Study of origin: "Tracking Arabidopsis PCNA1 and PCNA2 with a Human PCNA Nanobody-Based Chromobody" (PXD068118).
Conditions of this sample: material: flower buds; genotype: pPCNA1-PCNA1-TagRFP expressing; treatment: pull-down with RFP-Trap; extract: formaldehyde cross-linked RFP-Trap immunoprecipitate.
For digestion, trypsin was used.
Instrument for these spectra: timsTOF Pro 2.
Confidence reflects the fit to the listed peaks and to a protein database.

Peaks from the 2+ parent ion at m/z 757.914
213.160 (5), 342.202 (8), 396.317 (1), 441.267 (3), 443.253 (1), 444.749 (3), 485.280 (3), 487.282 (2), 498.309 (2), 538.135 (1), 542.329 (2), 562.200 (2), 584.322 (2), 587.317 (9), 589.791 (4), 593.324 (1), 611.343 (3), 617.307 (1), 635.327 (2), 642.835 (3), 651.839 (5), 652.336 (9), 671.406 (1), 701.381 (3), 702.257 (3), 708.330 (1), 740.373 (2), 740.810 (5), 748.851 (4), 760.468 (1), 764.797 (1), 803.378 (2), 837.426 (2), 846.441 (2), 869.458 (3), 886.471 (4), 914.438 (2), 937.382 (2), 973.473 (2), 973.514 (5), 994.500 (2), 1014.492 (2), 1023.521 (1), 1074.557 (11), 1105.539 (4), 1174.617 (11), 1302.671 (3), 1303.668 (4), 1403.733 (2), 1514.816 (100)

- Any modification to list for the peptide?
  Modifications to report: none.

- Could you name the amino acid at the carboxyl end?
  Arginine [R].

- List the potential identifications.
  IVEVTSESGKPVNR (prob. 0.99)

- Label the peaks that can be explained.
  y4 485.280 | y8 886.471 | y9 973.514 | y10 1074.557 | y11++ 587.317 | y12 1302.671 | y12++ 651.839 | y13++ 701.381 | b2 213.160 | b3 342.202 | b4 441.267 | b5 542.329 | y8-NH3 869.458 | y12-H2O++ 642.835 | b6-H2O 611.343 | b7-H2O 740.373 | parent 1514.816 | y12 M+1 1303.668

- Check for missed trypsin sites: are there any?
  None.

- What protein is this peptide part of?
  (thale cress) hypothetical protein (AT9943_LOCUS18402, A0A7G2F7C9), residues 465 to 478; number of other genes with the same peptide: 3.